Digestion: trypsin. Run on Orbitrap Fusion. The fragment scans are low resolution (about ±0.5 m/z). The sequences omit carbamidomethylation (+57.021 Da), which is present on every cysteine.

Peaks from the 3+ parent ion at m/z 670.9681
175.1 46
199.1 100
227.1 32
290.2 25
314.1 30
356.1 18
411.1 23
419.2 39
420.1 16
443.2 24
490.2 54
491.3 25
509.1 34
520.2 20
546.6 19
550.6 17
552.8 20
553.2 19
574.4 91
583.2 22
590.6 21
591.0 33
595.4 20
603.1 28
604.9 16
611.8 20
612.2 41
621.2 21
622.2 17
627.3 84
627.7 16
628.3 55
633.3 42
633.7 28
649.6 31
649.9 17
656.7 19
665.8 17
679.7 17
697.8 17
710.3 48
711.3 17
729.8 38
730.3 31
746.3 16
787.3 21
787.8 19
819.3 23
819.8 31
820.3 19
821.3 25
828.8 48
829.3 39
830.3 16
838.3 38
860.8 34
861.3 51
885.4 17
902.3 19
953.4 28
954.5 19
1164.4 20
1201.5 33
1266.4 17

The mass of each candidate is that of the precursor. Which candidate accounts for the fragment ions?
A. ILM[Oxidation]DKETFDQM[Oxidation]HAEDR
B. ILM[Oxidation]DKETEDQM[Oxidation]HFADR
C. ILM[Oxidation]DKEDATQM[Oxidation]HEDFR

Candidate A, ILM[Oxidation]DKETFDQM[Oxidation]HAEDR. Matches (b and y ions) = 16 for A, 11 for B and 8 for C.

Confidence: 99%
Ions assigned: 175.1 [y1], 199.1 [a2], 227.1 [b2], 290.2 [y2], 314.1 [y5++], 356.1 [b3-H2O], 419.2 [y3], 490.2 [y4], 509.1 [y8++], 583.2 [y9++], 627.3 [y5], 633.3 [y10++], 697.8 [y11++], 746.3 [b6], 819.8 [y13++], 861.3 [b14++], 885.4 [y7-NH3], 902.3 [y7], 1164.4 [y9]